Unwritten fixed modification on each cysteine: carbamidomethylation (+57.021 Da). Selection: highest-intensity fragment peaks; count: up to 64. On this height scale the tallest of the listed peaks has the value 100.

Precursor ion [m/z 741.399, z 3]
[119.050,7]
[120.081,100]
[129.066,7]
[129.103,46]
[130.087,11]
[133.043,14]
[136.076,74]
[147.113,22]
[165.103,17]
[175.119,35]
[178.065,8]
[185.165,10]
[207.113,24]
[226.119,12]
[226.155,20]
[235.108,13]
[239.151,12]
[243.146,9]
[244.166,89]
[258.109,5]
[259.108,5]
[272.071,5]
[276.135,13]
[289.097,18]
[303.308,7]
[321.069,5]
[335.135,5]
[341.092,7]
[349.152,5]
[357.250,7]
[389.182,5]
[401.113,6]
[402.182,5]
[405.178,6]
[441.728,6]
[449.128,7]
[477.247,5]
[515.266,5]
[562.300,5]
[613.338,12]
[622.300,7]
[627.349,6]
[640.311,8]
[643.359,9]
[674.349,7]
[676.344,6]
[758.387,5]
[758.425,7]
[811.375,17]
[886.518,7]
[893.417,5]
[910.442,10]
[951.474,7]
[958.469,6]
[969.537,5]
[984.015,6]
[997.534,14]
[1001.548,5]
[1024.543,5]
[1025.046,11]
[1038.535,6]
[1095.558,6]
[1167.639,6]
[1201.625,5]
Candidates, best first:
1. VREELIQELGPGRAPSLSDR (prob. 90%)
Molecular formula: C94H160N30O32; Calculated mass: 2221.1815 Da; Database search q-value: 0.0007; Protein: Cytochrome P450 2S1 (Cyp2s1, Q9DBX6); Location: 329-348; Observed mass: 2221.175 Da
Marked peaks: {"175.119": "y1", "239.151": "b2-17", "613.338": "y12^2", "627.349": "b5", "674.349": "y6", "969.537": "a8", "984.015": "y18^2", "997.534": "b8", "1024.543": "b19^2", "1025.046": "b19^2 iso1", "1038.535": "y10-17", "1095.558": "y11-17", "1167.639": "b10"}

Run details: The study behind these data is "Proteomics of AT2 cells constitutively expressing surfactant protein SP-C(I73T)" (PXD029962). Species: Mus musculus. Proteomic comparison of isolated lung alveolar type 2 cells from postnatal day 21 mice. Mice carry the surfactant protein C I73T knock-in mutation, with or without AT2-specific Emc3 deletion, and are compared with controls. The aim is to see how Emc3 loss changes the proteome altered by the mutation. Recorded for this sample: strain: C57BL/6J; material: isolated lung alveolar type 2 cells; genotype: wild type (WT/CreERT). Digestion: trypsin. MS/MS on Q Exactive HF, fragmentation by HCD.